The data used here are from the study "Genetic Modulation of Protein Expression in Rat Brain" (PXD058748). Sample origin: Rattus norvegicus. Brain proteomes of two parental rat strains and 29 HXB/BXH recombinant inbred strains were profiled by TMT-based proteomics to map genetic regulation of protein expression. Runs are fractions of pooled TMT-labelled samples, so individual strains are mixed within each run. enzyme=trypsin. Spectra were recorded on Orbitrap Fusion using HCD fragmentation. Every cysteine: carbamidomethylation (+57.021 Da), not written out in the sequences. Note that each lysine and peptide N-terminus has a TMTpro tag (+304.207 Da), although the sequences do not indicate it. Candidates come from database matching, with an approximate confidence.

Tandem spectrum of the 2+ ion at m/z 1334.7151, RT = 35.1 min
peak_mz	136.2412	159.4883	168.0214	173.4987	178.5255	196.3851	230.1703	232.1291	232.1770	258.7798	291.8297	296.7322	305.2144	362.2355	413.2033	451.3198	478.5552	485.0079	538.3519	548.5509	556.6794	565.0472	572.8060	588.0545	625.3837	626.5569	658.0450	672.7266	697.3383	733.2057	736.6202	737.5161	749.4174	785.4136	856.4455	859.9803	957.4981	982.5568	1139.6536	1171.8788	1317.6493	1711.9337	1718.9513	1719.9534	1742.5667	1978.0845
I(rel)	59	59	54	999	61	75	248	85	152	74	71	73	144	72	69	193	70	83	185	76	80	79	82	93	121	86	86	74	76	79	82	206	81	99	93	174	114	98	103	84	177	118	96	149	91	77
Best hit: KEESGSLGTVDTACSSK
Estimated probability: 0.99
Not ruled out: -
Mods: only the fixed ones
Molecular formula: C93[13C]21H193N23[15N]6O40S
Mass error: -1.9 ppm
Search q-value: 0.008
From protein: G protein-regulated inducer of neurite outgrowth 1 (Gprin1, A0A8I6AJM0)
Peak annotations:
m/z 305.21: tag ion
m/z 451.32: y(1)
m/z 538.35: y(2)
m/z 625.38: y(3)
m/z 737.52: b(1)
m/z 749.42: b(9)(2+)
m/z 785.41: y(4)
m/z 856.45: y(5)
m/z 957.50: y(6)
m/z 1139.65: b(5)
m/z 1711.93: b(11)